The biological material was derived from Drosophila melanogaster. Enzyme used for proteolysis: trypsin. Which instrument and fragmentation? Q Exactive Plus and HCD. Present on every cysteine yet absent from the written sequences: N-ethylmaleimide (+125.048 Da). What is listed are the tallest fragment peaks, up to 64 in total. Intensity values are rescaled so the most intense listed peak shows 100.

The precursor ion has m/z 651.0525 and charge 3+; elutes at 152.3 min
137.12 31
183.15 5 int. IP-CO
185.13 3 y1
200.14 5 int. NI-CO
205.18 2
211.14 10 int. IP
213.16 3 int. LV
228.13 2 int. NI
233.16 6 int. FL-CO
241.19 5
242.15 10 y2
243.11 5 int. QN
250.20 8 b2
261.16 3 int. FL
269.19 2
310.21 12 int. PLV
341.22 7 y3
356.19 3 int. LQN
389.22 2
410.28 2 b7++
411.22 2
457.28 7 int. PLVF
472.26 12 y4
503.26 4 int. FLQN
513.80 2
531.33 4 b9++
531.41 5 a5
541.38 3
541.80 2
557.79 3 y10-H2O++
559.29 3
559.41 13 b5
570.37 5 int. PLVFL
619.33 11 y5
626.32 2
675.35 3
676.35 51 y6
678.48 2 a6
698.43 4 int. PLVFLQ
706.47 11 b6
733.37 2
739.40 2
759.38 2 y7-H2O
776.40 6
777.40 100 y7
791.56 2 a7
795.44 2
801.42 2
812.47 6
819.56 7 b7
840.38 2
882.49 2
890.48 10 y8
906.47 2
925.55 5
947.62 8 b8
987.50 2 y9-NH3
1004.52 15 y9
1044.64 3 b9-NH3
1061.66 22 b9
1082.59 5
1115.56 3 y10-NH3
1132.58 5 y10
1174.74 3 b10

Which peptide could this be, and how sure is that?
K[Label:13C(6)15N(2)]IPLVFLQNITGFMVGR[Label:13C(6)15N(4)] (prob. 99%)